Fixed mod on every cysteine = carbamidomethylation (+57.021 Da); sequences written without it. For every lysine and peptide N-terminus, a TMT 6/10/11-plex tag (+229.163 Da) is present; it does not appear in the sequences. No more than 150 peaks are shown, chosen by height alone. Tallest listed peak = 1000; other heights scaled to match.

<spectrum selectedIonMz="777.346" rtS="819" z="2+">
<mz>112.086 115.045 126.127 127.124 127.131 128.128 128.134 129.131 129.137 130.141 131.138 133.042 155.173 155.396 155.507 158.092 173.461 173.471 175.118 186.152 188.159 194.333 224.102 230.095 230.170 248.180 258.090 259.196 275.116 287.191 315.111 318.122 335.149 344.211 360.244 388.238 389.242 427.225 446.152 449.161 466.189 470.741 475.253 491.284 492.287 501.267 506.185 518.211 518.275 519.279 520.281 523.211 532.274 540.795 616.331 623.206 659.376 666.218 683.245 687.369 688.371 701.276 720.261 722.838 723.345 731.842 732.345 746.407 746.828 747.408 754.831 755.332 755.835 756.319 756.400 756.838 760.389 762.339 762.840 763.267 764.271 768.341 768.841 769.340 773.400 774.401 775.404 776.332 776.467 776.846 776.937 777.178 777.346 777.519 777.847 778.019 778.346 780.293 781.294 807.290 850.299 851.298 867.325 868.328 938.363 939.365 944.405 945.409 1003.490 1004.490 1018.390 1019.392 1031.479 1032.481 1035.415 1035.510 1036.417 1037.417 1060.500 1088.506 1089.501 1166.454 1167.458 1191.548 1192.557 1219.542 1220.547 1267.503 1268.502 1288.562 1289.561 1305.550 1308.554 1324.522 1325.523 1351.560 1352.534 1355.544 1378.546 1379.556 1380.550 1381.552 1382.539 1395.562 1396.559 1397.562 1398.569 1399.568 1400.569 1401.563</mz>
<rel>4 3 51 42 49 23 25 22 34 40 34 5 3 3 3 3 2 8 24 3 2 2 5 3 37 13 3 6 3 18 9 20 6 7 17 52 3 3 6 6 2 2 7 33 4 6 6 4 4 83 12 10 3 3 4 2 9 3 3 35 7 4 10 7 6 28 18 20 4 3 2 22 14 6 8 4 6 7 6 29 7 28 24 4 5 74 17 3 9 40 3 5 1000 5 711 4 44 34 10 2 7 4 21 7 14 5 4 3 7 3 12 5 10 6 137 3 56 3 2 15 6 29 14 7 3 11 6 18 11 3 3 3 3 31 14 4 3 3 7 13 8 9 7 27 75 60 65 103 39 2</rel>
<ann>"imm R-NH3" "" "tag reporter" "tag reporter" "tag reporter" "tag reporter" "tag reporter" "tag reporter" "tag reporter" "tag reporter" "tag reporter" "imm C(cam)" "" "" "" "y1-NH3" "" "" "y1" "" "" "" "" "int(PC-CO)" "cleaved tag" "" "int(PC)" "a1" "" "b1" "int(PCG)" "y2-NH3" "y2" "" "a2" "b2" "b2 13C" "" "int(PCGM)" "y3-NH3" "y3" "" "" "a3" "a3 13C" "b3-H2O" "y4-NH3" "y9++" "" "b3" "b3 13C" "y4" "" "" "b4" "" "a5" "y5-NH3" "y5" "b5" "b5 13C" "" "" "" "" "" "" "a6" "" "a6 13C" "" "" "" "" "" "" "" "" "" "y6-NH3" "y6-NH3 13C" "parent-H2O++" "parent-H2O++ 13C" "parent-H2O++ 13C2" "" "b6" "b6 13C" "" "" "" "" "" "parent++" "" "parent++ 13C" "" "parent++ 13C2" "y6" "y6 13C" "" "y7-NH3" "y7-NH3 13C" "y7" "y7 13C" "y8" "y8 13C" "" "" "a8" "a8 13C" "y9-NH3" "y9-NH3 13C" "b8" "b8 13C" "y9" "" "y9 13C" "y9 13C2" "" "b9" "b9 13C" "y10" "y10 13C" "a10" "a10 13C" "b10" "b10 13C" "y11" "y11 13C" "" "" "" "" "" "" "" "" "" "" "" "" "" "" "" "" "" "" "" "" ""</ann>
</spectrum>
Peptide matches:
1. GTMPASPCGMCR | 0.99
Chemical formula: C58[13C]4H105N18[15N]O19S4; Share of listed intensity explained: 80%; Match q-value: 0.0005; Protein: Cytidine deaminase (CTHT_0057810, G0SCN0); Protein positions: 125-136

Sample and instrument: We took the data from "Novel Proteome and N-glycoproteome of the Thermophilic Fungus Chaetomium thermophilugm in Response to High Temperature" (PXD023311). Organism: Thermochaetoides thermophila. The sample: strain: CGMCC 3.17990; material: mycelium; medium: CCM medium; time: 3 days growth; temperature: 30, 50 and 55 °C mixed in one TMT set; fraction: 16. The digestion used trypsin. Which instrument and fragmentation? Q Exactive Plus and HCD.